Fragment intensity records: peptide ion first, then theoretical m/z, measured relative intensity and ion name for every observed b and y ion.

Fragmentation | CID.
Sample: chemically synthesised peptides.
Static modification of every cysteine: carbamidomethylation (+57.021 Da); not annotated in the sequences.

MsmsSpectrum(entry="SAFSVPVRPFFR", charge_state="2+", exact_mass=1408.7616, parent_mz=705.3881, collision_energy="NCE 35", mz_values=[566.309, 1235.657, 918.531, 459.769, 844.468, 626.353, 1088.589, 688.366, 552.819, 509.303, 393.177, 661.872, 306.145, 1104.631, 411.243, 322.187, 492.245, 821.478, 1017.599, 722.410, 471.264, 589.298, 941.520, 469.256, 422.737, 1251.700, 544.798], intensity_values=[100, 83, 76, 61, 56, 31, 26, 25, 23, 18, 15, 13, 13, 11, 5, 5, 5, 4, 4, 4, 4, 3, 2, 1, 1, 1, 1], ann=["y4+", "b11+", "y7+", "y7++", "b8+", "y10++", "b10+", "b7+", "y9++", "y8++", "b4+", "y11++", "b3+", "y9+", "y6++", "y2+", "b5+", "y6+", "y8+", "y5+", "b9++", "b6+", "b9+", "y3+", "b8++", "y10+", "b10++"])

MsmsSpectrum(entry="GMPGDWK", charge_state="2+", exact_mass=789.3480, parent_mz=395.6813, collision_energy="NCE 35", mz_values=[301.650, 602.293, 189.069, 367.171, 333.192, 458.170, 505.241, 286.122, 147.113, 644.250, 448.219, 343.143, 253.124], intensity_values=[100, 54, 14, 3, 3, 2, 1, 1, 1, 1, 1, 1, 1], ann=["y5++", "y5+", "b2+", "y6++", "y2+", "b5+", "y4+", "b3+", "y1+", "b6+", "y3+", "b4+", "y4++"])

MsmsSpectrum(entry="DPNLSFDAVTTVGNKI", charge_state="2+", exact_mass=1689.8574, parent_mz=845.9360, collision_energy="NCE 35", mz_values=[1251.658, 732.425, 959.447, 780.389, 431.261, 1164.626, 1017.557, 631.377, 440.214, 1060.495, 1260.611, 530.330, 902.531, 789.341, 788.422, 527.246, 860.378, 831.493, 1161.542, 1364.742, 674.314, 327.130, 1431.675, 509.282, 1317.632, 739.896, 260.197, 1478.785, 682.875, 374.240, 626.333, 416.250, 1559.770], intensity_values=[100, 74, 51, 45, 41, 39, 29, 28, 24, 23, 23, 22, 21, 18, 18, 16, 13, 13, 12, 12, 12, 10, 7, 5, 5, 4, 3, 3, 2, 2, 1, 1, 1], ann=["y12+", "y7+", "b9+", "b15++", "y4+", "y11+", "y10+", "y6+", "b4+", "b10+", "b12+", "y5+", "y9+", "b7+", "y15++", "b5+", "b8+", "y8+", "b11+", "y13+", "b6+", "b3+", "b14+", "y10++", "b13+", "y14++", "y2+", "y14+", "y13++", "y3+", "y12++", "y8++", "b15+"])

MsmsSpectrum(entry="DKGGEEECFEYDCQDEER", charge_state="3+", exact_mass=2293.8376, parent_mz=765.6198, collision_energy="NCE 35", mz_values=[951.347, 1114.411, 548.231, 557.709, 730.270, 836.320, 591.224, 1181.442, 676.290, 1052.399, 905.331, 874.314, 745.300, 418.664, 931.828, 810.285, 996.349, 304.162, 476.177, 616.257, 433.204, 1344.505, 1243.453, 695.764, 840.301, 487.215, 622.230, 997.854, 1459.532, 526.703, 373.154, 775.780, 244.111, 244.129, 1390.522, 904.822, 453.169, 338.648, 1619.562, 358.172, 301.151, 1550.552], intensity_values=[100, 72, 65, 65, 64, 62, 55, 53, 38, 30, 29, 28, 27, 24, 22, 22, 20, 16, 16, 15, 15, 14, 13, 11, 11, 11, 9, 8, 7, 6, 6, 6, 3, 3, 3, 3, 2, 2, 2, 1, 1, 1], ann=["y7+", "y8+", "y4+", "y8++", "b12++", "y6+", "b10++", "b10+", "y5+", "b9+", "b8+", "b14++", "b7+", "y6++", "b15++", "b13++", "b16++", "y2+", "y7++", "b6+", "y3+", "b11+", "y9+", "y10++", "y12++", "b5+", "y9++", "y15++", "b12+", "b9++", "b7++", "y11++", "b5++", "b2+", "y10+", "y13++", "b8++", "y5++", "b13+", "b4+", "b3+", "y11+"])

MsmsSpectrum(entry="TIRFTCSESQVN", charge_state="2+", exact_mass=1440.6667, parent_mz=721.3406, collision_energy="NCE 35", mz_values=[655.314, 605.780, 995.461, 1210.552, 371.240, 779.387, 619.356, 1082.494, 866.419, 663.294, 518.309, 447.220, 1071.441, 541.750, 232.129, 614.275, 823.325, 1227.542, 215.139, 360.188, 670.817, 498.234, 576.262, 924.373, 390.197, 1309.620, 433.713], intensity_values=[100, 31, 14, 12, 9, 8, 8, 5, 4, 4, 4, 3, 3, 3, 2, 2, 2, 2, 1, 1, 1, 1, 1, 1, 1, 1, 1], ann=["b11++", "b10++", "b8+", "b10+", "b3+", "b6+", "b5+", "b9+", "b7+", "y6+", "b4+", "y4+", "y9+", "b9++", "y2+", "y10++", "y7+", "y10+", "b2+", "y3+", "y11++", "b8++", "y5+", "y8+", "b6++", "b11+", "b7++"])

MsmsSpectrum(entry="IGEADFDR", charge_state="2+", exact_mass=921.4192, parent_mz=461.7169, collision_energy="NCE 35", mz_values=[809.342, 623.278, 752.321, 552.241, 437.214, 171.113, 300.155, 371.193, 486.219, 290.146, 175.119, 376.664, 748.315, 405.175, 633.288, 276.624, 312.143], intensity_values=[100, 94, 73, 63, 33, 31, 28, 21, 17, 15, 8, 8, 8, 2, 2, 2, 1], ann=["y7+", "y5+", "y6+", "y4+", "y3+", "b2+", "b3+", "b4+", "b5+", "y2+", "y1+", "y6++", "b7+", "y7++", "b6+", "y4++", "y5++"])

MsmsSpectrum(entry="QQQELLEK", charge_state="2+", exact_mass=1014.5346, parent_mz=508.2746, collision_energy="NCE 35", mz_values=[389.239, 631.366, 759.425, 502.324, 276.155, 380.216, 257.124, 869.436, 147.113, 740.394, 444.245, 627.310, 385.183, 887.483, 514.226, 316.187], intensity_values=[100, 63, 58, 55, 44, 22, 8, 5, 3, 3, 2, 2, 2, 1, 1, 1], ann=["y3+", "y5+", "y6+", "y4+", "y2+", "y6++", "b2+", "b7+", "y1+", "b6+", "y7++", "b5+", "b3+", "y7+", "b4+", "y5++"])

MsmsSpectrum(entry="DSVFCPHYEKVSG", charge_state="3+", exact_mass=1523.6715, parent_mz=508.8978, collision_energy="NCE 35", mz_values=[612.279, 661.814, 538.745, 203.066, 302.135, 449.203, 410.203, 706.286, 843.345, 705.330, 916.452, 609.234, 568.229, 632.277, 725.327, 682.341, 681.811, 390.235, 519.277, 260.142, 163.071, 262.140, 819.400, 1006.409, 1076.483, 1135.451], intensity_values=[100, 34, 12, 5, 4, 3, 2, 2, 2, 1, 1, 1, 1, 1, 1, 1, 1, 1, 1, 1, 1, 1, 1, 1, 1, 1], ann=["y10++", "y11++", "y9++", "b2+", "b3+", "b4+", "y7++", "b6+", "b7+", "y12++", "y8+", "b5+", "b9++", "b10++", "b12++", "y6+", "b11++", "y4+", "y5+", "y5++", "y2+", "y3+", "y7+", "b8+", "y9+", "b9+"])

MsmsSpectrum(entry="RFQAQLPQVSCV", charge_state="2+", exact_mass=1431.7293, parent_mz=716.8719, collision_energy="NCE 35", mz_values=[689.329, 744.415, 1068.595, 658.332, 631.331, 802.413, 365.149, 969.526, 1155.627, 534.801, 578.317, 278.117, 464.217, 503.272, 1001.508, 432.235, 930.471, 485.267, 592.276, 841.468, 1129.567, 304.177, 421.238, 1315.658, 1276.635], intensity_values=[100, 99, 50, 29, 21, 18, 17, 13, 13, 10, 9, 7, 5, 3, 3, 3, 2, 2, 2, 2, 1, 1, 1, 1, 1], ann=["y6+", "b6+", "b9+", "b11++", "b5+", "y7+", "y3+", "b8+", "b10+", "b9++", "b10++", "y2+", "y4+", "b4+", "y9+", "b3+", "y8+", "b8++", "y5+", "b7+", "y10+", "b2+", "b7++", "b11+", "y11+"])

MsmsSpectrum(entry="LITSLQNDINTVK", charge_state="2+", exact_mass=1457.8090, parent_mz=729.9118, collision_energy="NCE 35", mz_values=[616.828, 931.484, 803.426, 1232.648, 1131.600, 461.272, 1044.568, 1312.711, 528.339, 689.383, 656.398, 998.552, 1112.595, 574.356, 522.788, 885.468, 328.223, 415.255, 347.229, 1213.642, 227.175, 673.370, 246.181, 770.441, 566.304, 466.246, 402.217, 345.195], intensity_values=[100, 79, 47, 42, 28, 24, 19, 16, 15, 15, 14, 11, 10, 9, 9, 8, 8, 8, 8, 7, 5, 4, 4, 4, 2, 2, 1, 1], ann=["y11++", "y8+", "y7+", "y11+", "y10+", "y4+", "y9+", "b12+", "b5+", "y6+", "b6+", "b9+", "b10+", "y5+", "y9++", "b8+", "b3+", "b4+", "y3+", "b11+", "b2+", "y12++", "y2+", "b7+", "y10++", "y8++", "y7++", "y6++"])

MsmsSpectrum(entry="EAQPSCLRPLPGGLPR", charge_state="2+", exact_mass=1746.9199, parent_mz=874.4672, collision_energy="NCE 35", mz_values=[809.946, 806.488, 596.352, 710.398, 1476.763, 942.446, 1152.583, 1573.816, 774.427, 1306.657, 618.356, 1363.679, 538.340, 709.436, 786.345, 272.172, 673.261, 787.411, 499.299, 442.277, 481.798, 962.589, 1419.789, 385.256, 682.343, 1075.673, 329.146, 1249.636, 1039.499, 625.322, 426.198, 513.230, 520.253, 1322.736, 1235.704, 1618.885, 1547.848], intensity_values=[100, 85, 27, 21, 20, 20, 12, 8, 5, 5, 5, 4, 4, 3, 3, 3, 3, 2, 2, 2, 2, 2, 2, 2, 2, 2, 2, 1, 1, 1, 1, 1, 1, 1, 1, 1, 1], ann=["y15++", "y8+", "y6+", "y13++", "b14+", "b8+", "b10+", "b15+", "y14++", "b12+", "y11++", "b13+", "y10++", "y7+", "b7+", "y2+", "b6+", "b15++", "y5+", "y4+", "y9++", "y9+", "y13+", "y3+", "b13++", "y10+", "b3+", "b11+", "b9+", "b11++", "b4+", "b5+", "b9++", "y12+", "y11+", "y15+", "y14+"])

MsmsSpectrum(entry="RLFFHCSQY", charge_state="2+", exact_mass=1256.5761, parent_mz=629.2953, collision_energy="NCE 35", mz_values=[538.758, 701.388, 564.329, 861.419, 417.261, 474.729, 694.261, 431.213, 948.451, 557.202, 841.330, 310.140, 351.198, 397.172, 988.398, 270.192, 1076.509, 1101.482, 182.081, 551.245, 494.703], intensity_values=[100, 92, 44, 35, 31, 30, 26, 26, 20, 20, 11, 7, 7, 5, 4, 4, 2, 1, 1, 1, 1], ann=["b8++", "b5+", "b4+", "b6+", "b3+", "b7++", "y5+", "b6++", "b7+", "y4+", "y6+", "y2+", "b5++", "y3+", "y7+", "b2+", "b8+", "y8+", "y1+", "y8++", "y7++"])

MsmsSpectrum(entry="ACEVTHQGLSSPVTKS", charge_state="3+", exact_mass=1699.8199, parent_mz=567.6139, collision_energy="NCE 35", mz_values=[735.383, 705.378, 531.314, 670.862, 498.732, 618.346, 798.396, 875.483, 502.275, 542.248, 335.193, 561.234, 621.328, 438.245, 442.190, 460.186, 234.145, 434.261, 818.462, 883.373, 734.348, 361.118, 698.293, 683.825, 353.193, 815.399, 409.735, 232.075, 634.290, 996.457, 266.160, 1003.542, 826.351, 1083.489, 1170.521, 570.804, 1241.648, 1469.759, 168.100], intensity_values=[100, 87, 54, 54, 54, 51, 36, 29, 26, 25, 24, 24, 22, 21, 21, 19, 18, 17, 15, 13, 12, 11, 11, 9, 8, 8, 8, 7, 6, 5, 5, 4, 3, 2, 2, 1, 1, 1, 1], ann=["y14++", "y7+", "y5+", "y13++", "b9++", "y6+", "b15++", "y9+", "y10++", "b10++", "y3+", "b5+", "y12++", "y9++", "b8++", "b4+", "y2+", "y4+", "y8+", "b8+", "b14++", "b3+", "b6+", "b13++", "y7++", "y15++", "y8++", "b2+", "b12++", "b9+", "y5++", "y10+", "b7+", "b10+", "b11+", "y11++", "y12+", "y14+", "y3++"])